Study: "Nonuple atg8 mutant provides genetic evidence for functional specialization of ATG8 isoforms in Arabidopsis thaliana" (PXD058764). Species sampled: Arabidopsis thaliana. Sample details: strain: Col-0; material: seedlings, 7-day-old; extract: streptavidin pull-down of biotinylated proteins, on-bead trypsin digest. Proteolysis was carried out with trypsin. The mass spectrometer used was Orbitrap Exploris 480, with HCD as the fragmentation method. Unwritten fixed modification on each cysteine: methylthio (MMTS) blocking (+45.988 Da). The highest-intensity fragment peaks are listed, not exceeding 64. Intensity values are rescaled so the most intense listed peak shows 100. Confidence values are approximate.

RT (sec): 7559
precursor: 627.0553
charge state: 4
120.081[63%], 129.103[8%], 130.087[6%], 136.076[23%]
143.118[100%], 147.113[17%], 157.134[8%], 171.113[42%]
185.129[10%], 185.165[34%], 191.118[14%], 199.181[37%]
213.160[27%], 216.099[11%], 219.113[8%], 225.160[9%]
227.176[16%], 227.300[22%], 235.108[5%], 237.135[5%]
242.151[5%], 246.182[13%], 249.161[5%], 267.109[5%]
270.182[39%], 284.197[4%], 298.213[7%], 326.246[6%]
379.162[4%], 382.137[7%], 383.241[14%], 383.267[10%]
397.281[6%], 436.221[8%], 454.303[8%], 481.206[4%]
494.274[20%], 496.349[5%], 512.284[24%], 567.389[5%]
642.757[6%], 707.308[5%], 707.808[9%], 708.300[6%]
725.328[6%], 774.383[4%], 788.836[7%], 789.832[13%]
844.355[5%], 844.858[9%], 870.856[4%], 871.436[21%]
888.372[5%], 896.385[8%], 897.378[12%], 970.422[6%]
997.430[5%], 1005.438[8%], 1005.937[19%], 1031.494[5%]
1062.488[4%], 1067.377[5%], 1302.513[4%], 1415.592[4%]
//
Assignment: not identified
Measured neutral mass: 2504.192 Da